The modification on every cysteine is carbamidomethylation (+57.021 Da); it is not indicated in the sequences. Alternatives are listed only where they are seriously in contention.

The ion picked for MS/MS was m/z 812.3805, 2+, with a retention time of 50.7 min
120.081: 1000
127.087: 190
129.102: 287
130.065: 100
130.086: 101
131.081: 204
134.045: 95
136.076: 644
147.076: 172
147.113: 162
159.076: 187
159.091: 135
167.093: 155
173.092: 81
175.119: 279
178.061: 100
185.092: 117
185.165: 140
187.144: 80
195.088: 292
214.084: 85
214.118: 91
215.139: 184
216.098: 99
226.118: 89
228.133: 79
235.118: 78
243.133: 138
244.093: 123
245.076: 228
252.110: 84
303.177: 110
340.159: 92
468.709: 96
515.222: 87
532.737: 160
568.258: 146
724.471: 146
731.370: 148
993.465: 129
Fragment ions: {"imm(F)": 120.081, "b2": 195.088, "y2-H2O": 245.076, "b9²⁺": 532.737, "a2": 167.093, "b10²⁺": 568.258, "imm(W)": 159.091, "b8²⁺": 468.709, "y1": 134.045, "b3": 252.110}
Peptide candidates:
1. GHGVWHFDQALLED (prob. 90%)
Molecular formula: C74H102N20O22 | Theoretical neutral mass: 1622.7478 Da | Matched intensity: 35% | Cleavages seen: 6 of 13 | Residues the ladder does not order: G1-H2, V4-D8, L11-E13

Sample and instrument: The protein sample was treated with trypsin for digestion. The spectra were recorded with HCD fragmentation.